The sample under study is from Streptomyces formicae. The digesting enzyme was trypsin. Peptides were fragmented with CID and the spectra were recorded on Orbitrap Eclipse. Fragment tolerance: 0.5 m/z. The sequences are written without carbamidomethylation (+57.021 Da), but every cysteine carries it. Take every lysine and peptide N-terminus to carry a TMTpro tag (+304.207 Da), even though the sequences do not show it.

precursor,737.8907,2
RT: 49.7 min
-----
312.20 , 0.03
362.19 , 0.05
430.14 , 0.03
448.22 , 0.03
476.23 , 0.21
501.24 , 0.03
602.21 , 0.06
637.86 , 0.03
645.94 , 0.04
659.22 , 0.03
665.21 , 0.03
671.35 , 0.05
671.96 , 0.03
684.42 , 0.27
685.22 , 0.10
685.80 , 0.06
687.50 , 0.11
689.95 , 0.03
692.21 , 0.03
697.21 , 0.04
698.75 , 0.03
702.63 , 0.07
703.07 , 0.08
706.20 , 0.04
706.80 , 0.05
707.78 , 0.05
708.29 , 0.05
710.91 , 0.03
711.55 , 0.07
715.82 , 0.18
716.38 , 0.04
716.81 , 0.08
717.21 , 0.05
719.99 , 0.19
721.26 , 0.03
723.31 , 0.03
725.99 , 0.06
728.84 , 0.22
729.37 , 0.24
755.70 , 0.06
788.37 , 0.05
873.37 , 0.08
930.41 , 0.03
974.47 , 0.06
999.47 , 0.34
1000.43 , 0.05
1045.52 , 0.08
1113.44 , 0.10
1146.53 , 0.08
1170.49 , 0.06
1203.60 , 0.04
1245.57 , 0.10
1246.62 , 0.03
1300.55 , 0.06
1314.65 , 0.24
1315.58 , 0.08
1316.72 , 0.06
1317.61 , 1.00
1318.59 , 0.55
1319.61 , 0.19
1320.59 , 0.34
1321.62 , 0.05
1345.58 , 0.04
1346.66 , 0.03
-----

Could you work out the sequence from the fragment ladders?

Neutral precursor mass: 1473.767 Da, from m/z 737.8907 at charge 2+.

Take water plus a proton (19.018) as the start and read the y series from the C-terminus:
y? 430.14: +411.12 = unidentified residues
y? 501.24: +71.10 = A
y? 602.21: +100.97 = T
y? 788.37: +186.16 = W
y? 999.47: +211.10 = a gap consistent with N + P
y? 1113.44: +113.97 = N
Interval from the last y ion to the full peptide (MH+): 361.33 = G with the terminal +304.21

b series from the N-terminal end, starting value H+ (1.007):
b1 362.19: +361.18 = G with the terminal +304.21
b2 476.23: +114.04 = N
b4 687.50: +211.27 = a gap consistent with N + P
b5 873.37: +185.87 = W
b6 974.47: +101.10 = T
b7 1045.52: +71.05 = A
b8 1146.53: +101.01 = T
b9 1203.60: +57.07 = G
b10 1300.55: +96.95 = P
MH+ less water exceeds the last b ion by 156.21, corresponding to R

Combined: GN<211.27>WTATGPR. These steps give only the mass of each gap.

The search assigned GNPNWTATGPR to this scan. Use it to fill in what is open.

PN accounts for the 211.27 gap (calc. 211.096).
Total: 1473.765 Da calculated, 1473.767 Da from the precursor.

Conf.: firm, 99%
Peak assignments:
mz,ion
312.20,y3-NH3
362.19,b1
430.14,y4
448.22,a2
476.23,b2
501.24,y5
602.21,y6
687.50,b4
728.84,p-H2O 2+
788.37,y7
873.37,b5
974.47,b6
999.47,y9
1000.43,y9 isotope
1045.52,b7
1113.44,y10
1146.53,b8
1203.60,b9
1300.55,b10